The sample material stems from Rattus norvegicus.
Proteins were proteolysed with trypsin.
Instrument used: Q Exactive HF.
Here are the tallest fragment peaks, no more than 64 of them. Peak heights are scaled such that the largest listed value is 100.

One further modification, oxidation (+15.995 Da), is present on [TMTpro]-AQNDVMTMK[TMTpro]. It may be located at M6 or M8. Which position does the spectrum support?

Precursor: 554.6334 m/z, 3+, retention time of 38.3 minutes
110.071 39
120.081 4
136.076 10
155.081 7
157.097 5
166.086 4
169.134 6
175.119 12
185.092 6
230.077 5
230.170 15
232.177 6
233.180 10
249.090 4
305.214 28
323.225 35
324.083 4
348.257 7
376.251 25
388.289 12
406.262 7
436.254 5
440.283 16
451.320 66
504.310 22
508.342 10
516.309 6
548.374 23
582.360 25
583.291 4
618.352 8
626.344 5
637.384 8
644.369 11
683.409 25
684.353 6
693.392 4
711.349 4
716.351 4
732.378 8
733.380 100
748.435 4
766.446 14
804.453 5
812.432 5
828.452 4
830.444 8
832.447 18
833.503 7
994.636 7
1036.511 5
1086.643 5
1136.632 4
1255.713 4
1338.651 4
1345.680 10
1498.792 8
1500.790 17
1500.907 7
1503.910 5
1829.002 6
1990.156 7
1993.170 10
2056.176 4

Site: M6. Peptide: [TMTpro]-AQNDVM[Oxidation]TMK[TMTpro]. y2 at 582.360 and y3 at 683.409: consistent with M6, not with M8.

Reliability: 99%
Assignments: y1 at 451.320 | y2 at 582.360 | y3 at 683.409 | y4 at 830.444 | b1 at 376.251 | b2 at 504.310 | b3 at 618.352 | b4 at 733.380 | b5 at 832.447 | y4-CH4SO at 766.446 | y4-H2O at 812.432 | b4-NH3 at 716.351 | a1 at 348.257 | a5 at 804.453 | internal ND at 230.077 | internal M[Oxidation]T at 249.090 | tag ion at 305.214